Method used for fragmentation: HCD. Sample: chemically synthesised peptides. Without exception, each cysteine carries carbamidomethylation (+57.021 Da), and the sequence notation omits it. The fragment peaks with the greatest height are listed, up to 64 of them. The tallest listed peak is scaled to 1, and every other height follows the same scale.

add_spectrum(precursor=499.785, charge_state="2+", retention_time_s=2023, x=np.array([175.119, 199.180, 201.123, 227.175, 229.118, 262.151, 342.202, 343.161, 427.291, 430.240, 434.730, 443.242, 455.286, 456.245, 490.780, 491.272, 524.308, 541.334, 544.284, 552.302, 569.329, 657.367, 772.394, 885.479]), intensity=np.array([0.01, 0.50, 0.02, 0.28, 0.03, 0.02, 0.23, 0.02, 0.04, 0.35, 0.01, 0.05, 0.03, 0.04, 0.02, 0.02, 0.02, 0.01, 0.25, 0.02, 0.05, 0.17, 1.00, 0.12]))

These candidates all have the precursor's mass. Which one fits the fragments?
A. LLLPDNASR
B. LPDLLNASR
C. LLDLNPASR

LLDLNPASR, labeled C. Matching the b and y ions to the spectrum gives 6 for A, 4 for B and 12 for C.

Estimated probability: 0.99
Interpreted peaks:
175.119	y1 +R
262.151	y2 +S
430.240	y4 +PA
544.284	y5 +N
657.367	y6 +L
772.394	y7 +D
885.479	y8 +L
443.242	y8(2+)
227.175	b2 +LL
342.202	b3 +D
455.286	b4 +L
569.329	b5 +N
434.730	y8-17(2+)
552.302	b5-17
199.180	a2
427.291	a4
541.334	a5
490.780	p-18(2+)
491.272	p-17(2+)
201.123	LD-28 internal
229.118	LD internal
343.161	DLN internal
456.245	LDLN internal